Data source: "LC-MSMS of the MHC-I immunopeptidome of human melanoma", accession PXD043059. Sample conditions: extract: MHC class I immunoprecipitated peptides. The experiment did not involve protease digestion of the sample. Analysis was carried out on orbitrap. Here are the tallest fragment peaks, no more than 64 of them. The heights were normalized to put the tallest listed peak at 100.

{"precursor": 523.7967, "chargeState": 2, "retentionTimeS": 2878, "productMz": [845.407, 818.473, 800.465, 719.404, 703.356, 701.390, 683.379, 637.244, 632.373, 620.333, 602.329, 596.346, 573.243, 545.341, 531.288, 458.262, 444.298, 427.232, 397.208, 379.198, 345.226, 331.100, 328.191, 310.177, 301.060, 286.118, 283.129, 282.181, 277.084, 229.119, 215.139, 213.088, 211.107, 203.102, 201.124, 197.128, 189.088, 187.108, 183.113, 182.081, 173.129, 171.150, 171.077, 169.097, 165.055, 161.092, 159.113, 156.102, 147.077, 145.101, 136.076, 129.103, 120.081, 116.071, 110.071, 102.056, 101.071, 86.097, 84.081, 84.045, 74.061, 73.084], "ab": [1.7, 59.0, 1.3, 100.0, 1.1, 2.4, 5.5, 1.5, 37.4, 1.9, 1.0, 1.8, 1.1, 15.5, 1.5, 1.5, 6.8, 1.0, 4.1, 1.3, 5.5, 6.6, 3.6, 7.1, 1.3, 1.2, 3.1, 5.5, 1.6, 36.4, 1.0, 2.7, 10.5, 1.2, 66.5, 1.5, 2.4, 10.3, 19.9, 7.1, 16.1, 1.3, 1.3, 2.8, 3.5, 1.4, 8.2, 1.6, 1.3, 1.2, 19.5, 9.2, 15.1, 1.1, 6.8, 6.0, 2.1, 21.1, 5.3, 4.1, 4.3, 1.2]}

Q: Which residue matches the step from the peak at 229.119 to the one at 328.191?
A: The distance between the peaks is 99.072, which fits the residue mass of valine (V), 99.068.

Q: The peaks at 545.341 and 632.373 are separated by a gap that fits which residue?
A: Measured gap 87.032 versus residue mass 87.032: a match to serine (S).

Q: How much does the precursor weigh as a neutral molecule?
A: The value is 1045.579 Da, the product of (m/z − 1.00728) and 2.

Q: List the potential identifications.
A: EVVSSTVRAV
How sure: 0.99

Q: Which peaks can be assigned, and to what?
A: 345.226 -> y(3) | 444.298 -> y(4) | 545.341 -> y(5) | 632.373 -> y(6) | 719.404 -> y(7) | 818.473 -> y(8) | 229.119 -> b(2) | 328.191 -> b(3) | 701.390 -> y(7)-H2O | 800.465 -> y(8)-H2O | 211.107 -> b(2)-H2O | 310.177 -> b(3)-H2O | 397.208 -> b(4)-H2O | 102.056 -> a(1) | 201.124 -> a(2) | 159.113 -> int(VS-CO) | 161.092 -> int(ST-CO) | 169.097 -> int(VS-H2O) | 171.077 -> int(ST-H2O) | 187.108 -> int(VS) | 189.088 -> int(ST) | 74.061 -> imm(T) | 84.045 -> imm(E-H2O)